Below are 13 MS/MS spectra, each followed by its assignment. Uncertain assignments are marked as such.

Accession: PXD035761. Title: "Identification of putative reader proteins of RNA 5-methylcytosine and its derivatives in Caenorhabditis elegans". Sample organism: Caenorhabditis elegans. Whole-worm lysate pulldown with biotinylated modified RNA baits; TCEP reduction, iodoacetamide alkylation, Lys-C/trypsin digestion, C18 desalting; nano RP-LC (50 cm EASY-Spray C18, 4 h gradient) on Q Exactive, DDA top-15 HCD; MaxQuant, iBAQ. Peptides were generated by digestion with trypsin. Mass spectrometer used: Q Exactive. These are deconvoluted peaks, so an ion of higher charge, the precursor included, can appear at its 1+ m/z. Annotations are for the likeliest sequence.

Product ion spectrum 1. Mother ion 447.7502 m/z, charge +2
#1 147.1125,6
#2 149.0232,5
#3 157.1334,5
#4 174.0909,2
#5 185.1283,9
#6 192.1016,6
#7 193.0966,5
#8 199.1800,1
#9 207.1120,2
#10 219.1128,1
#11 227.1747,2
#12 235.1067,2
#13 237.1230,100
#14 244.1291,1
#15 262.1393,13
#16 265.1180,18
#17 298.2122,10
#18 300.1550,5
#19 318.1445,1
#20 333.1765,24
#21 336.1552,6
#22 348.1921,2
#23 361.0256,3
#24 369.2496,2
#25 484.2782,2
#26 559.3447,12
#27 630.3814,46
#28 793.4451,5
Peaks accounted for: 237.12: a(2), 630.38: y(6), 333.18: y(3), 265.12: b(2), 262.14: y(2), 559.34: y(5), 298.21: internal-AII, 185.13: internal-AI, 336.16: b(3), 147.11: y(1), 300.16: internal-IAD, 157.13: internal-AI-CO, 793.45: y(7), 369.25: internal-AIIA, 235.11: internal-YA, 207.11: internal-YA-CO, 227.17: internal-II, 348.19: internal-YAI, 199.18: internal-II-CO, 244.13: y(2)-H2O, 318.14: b(3)-H2O
Proposed peptides: {"TYAIIADK": "very high, 99%"}
Modified residues: none | Residues whose order the peaks leave open: none

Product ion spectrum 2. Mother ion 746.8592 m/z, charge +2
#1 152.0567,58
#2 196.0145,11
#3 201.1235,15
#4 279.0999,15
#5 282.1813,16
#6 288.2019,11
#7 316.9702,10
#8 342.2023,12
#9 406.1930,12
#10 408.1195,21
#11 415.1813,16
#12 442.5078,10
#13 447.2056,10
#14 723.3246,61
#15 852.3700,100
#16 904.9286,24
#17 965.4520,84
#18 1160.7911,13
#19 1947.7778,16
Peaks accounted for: 852.37: y(7), 965.45: y(8), 723.32: y(6), 415.18: b(4), 342.20: internal-LDL
Proposed peptides: {"ADLDLLEGTMC[+57.0215]VR": "high, 90%"}
Modified residues: carbamidomethylation on C11 | Residues whose order the peaks leave open: A1-D4, G8-R13

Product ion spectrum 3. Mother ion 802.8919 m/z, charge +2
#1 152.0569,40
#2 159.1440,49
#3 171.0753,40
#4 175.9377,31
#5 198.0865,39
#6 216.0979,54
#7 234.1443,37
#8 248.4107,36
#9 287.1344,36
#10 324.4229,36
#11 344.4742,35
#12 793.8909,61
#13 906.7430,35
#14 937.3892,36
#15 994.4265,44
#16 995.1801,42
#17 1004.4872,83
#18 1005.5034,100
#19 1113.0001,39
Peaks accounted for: 1004.49: y(9), 793.89: precursor-H2O^2, 216.10: b(2), 198.09: b(2)-H2O, 234.14: y(2), 287.13: b(3)
Proposed peptides: {"QSASQVANEIDDISK": "high, 90%"}
Modified residues: none | Residues whose order the peaks leave open: Q1-S2, S4-V6, A7-I13, S14-K15

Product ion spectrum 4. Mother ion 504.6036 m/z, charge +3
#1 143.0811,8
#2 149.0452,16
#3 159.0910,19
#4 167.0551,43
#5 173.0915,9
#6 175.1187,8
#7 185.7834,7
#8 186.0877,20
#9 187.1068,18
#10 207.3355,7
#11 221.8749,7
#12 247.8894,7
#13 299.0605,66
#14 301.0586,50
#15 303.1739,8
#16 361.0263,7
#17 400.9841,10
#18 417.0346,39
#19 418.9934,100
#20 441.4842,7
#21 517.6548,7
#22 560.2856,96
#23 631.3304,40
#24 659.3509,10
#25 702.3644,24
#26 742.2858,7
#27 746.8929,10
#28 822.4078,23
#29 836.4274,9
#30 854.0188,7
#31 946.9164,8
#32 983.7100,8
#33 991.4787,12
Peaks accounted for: 560.29: y(4), 631.33: y(5), 702.36: y(6), 159.09: imm. W, 303.17: y(2), 175.12: y(1), 143.08: b(2)
Proposed peptides: {"AAVADPATLAAWAQR": "high, 90%"}
Modified residues: none | Residues whose order the peaks leave open: V3-L9, W12-A13

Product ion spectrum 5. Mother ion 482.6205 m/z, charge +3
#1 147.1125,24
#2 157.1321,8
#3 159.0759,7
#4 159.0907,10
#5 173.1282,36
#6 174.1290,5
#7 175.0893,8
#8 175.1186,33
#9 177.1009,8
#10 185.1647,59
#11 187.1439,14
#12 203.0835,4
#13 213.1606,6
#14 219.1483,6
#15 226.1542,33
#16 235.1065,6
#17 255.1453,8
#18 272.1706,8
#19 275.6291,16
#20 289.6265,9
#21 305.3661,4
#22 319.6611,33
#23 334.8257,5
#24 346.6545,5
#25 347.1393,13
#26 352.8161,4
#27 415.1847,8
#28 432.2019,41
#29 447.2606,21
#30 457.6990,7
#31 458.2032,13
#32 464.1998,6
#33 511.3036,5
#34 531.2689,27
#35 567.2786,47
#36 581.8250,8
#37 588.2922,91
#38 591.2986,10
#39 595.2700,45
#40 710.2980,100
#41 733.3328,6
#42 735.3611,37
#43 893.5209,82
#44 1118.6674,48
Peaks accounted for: 893.52: y(8), 185.16: a(2), 1118.67: y(10), 147.11: y(1), 447.26: y(8)^2, 213.16: b(2), 511.30: y(9)^2
Proposed peptides: {"VLDPKPQALSHIK": "high, 90%"}
Modified residues: none | Residues whose order the peaks leave open: V1-L2, P6-I12

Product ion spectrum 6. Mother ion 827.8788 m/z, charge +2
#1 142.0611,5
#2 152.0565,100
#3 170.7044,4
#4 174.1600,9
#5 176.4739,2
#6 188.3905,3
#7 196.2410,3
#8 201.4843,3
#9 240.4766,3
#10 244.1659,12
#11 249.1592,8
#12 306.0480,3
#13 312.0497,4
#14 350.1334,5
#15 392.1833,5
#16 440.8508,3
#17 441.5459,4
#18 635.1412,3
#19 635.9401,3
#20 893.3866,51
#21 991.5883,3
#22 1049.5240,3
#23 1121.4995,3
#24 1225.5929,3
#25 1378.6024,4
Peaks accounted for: 893.39: y(7), 249.16: a(2), 392.18: b(3), 350.13: internal-YDA, 1378.60: y(12), 1121.50: y(9)
Proposed peptides: {"IYDAAEVPFEDEEK": "high, 90%"}
Modified residues: none | Residues whose order the peaks leave open: I1-Y2, E6-V7, P8-K14

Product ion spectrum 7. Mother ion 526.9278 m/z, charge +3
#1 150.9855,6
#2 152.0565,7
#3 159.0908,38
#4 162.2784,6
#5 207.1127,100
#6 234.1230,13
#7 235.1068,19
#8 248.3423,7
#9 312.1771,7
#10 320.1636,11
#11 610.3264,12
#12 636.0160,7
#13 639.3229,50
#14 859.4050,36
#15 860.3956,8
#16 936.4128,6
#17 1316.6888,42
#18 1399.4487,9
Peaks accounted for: 207.11: a(2), 639.32: y(5), 159.09: imm. W, 859.41: y(7), 235.11: b(2), 320.16: y(5)^2, 312.18: y(2)
Proposed peptides: {"SFSVWLGYPTEHR": "high, 90%"}
Modified residues: none | Residues whose order the peaks leave open: S1-F2, S3-L6, G7-Y8, P9-E11, H12-R13

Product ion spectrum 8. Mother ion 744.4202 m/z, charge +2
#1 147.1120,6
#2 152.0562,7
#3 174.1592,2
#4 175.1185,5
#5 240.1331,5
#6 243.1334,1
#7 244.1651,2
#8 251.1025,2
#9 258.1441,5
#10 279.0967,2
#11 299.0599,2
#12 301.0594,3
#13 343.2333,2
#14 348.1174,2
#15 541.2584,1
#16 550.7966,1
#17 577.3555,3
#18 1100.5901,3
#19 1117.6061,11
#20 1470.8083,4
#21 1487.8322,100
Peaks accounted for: 1487.83: precursor, 1117.61: y(9), 175.12: y(1), 240.13: b(3)-H2O, 258.14: b(3), 1100.59: y(9)-NH3, 577.36: y(4), 550.80: y(9)-NH3^2
Proposed peptides: {"ISGLPTNIDFVRR": "high, 90%"}
Modified residues: none | Residues whose order the peaks leave open: I1-G3, P5-D9, F10-R12

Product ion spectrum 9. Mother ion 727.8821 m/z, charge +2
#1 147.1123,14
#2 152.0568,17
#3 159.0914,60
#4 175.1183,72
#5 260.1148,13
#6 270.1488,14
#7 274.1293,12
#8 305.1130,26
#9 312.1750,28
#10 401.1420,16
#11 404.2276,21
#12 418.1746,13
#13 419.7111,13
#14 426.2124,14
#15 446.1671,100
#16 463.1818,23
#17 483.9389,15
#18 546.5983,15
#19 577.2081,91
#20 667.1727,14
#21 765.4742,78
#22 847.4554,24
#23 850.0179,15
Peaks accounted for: 446.17: b(4), 577.21: b(5), 765.47: y(6), 175.12: y(1), 312.18: y(2), 418.17: a(4)
Proposed peptides: {"[-17.0265]-QGYNMLNLLIHR": "high, 90%"}
Modified residues: cyclisation to pyroglutamate on the N-terminus | Residues whose order the peaks leave open: Q1-N4, N7-I10

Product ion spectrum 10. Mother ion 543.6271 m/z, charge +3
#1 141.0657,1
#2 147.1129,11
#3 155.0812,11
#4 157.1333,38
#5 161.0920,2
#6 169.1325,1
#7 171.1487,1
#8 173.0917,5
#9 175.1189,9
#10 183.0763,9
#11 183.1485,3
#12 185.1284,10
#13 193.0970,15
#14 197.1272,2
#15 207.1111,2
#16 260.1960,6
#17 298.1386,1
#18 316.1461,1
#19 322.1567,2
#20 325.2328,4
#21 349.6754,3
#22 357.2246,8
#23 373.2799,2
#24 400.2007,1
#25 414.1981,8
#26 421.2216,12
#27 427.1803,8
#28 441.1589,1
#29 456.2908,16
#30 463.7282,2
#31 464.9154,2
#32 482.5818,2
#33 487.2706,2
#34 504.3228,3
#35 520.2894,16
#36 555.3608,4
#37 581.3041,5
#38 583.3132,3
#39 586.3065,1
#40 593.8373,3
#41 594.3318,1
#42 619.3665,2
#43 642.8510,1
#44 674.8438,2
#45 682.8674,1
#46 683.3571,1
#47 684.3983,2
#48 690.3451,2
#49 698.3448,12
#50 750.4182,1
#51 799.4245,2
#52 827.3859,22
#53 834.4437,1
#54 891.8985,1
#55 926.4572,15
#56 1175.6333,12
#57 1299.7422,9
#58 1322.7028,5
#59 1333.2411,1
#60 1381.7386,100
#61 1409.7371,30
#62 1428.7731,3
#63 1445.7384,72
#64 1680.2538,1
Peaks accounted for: 147.11: y(1), 1299.74: y(11), 183.08: b(2)-H2O, 260.20: y(2), 581.30: b(5)-H2O, 173.09: a(2), 1428.77: y(12), 504.32: y(4), 593.84: y(10)^2, 373.28: y(3), 750.42: y(13)^2, 834.44: y(7)
Proposed peptides: {"EAELRPVNSEMLIK": "high, 90%"}
Modified residues: none | Residues whose order the peaks leave open: R5-V7, N8-E10

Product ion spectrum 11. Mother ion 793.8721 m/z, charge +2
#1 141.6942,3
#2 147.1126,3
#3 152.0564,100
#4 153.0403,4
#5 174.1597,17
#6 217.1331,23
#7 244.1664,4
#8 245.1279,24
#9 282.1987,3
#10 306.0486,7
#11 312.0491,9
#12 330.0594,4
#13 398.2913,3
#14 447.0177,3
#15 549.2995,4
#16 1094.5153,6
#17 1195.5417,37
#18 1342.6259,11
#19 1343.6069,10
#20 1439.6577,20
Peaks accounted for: 1195.54: y(11), 245.13: b(2), 217.13: a(2), 1439.66: y(13), 1342.63: y(12), 1094.52: y(10), 549.30: y(5)
Proposed peptides: {"FPFTDEDSVVTSSR": "high, 90%"}
Modified residues: none | Residues whose order the peaks leave open: D5-V9, V10-R14

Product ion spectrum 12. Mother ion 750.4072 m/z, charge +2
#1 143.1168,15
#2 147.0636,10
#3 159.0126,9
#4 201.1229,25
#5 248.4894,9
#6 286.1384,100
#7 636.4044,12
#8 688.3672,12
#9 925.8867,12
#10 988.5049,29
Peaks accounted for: 286.14: b(3), 988.50: y(9), 201.12: y(2)-NH3, 143.12: a(2), 688.37: y(6)
Proposed peptides: {"AVDIINSVNLDQAK": "low, 60%"}

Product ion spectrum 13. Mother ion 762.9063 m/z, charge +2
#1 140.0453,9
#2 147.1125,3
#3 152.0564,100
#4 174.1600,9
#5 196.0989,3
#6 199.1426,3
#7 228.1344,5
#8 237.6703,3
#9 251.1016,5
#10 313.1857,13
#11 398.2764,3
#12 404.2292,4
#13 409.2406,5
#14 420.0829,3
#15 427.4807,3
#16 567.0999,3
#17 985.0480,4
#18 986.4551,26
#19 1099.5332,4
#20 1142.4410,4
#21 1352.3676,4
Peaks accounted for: 986.46: y(10), 313.19: b(3), 409.24: y(3), 1099.53: y(11), 199.14: b(2), 147.11: y(1)
Proposed peptides: {"VVNLLGSGGFGDVYK": "high, 90%"}
Modified residues: none | Residues whose order the peaks leave open: G6-D12, V13-Y14